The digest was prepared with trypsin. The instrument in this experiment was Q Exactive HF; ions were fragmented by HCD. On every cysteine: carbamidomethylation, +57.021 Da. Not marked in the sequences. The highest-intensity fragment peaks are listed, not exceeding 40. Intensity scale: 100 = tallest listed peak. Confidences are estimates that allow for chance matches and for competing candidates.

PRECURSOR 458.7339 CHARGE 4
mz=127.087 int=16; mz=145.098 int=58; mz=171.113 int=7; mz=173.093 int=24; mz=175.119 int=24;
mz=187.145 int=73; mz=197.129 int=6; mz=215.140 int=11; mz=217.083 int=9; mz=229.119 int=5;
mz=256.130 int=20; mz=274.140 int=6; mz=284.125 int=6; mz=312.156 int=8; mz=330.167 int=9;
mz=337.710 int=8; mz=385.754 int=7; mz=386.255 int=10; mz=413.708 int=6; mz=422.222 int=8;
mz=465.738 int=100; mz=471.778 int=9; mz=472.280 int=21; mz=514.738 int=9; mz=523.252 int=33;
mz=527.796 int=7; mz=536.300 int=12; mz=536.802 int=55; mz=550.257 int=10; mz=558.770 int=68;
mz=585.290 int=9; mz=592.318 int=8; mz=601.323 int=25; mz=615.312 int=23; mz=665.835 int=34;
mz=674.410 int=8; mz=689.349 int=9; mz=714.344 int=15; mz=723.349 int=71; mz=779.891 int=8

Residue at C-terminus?
R, that is, arginine.

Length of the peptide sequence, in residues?
16 residues long.

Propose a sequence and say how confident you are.
  TATIDTLADSHNNRFR (99%)

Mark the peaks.
m/z 175.119: y1
m/z 422.222: y6^2
m/z 465.738: y7^2
m/z 523.252: y8^2
m/z 558.770: y9^2
m/z 615.312: y10^2
m/z 665.835: y11^2
m/z 723.349: y12^2
m/z 779.891: y13^2
m/z 173.093: b2
m/z 274.140: b3
m/z 689.349: y5-17
m/z 413.708: y6-17^2
m/z 514.738: y8-17^2
m/z 550.257: y9-17^2
m/z 714.344: y12-18^2
m/z 256.130: b3-18
m/z 585.290: b6-18
m/z 145.098: a2
m/z 187.145: internal TI-28
m/z 197.129: internal TI-18
m/z 215.140: internal TI
m/z 217.083: internal DT
m/z 229.119: internal ID
m/z 312.156: internal TID-18
m/z 330.167: internal TID

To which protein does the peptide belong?
Uncharacterized protein (NITINOP_0400, A0A0S4KPZ9), residues 71 to 86.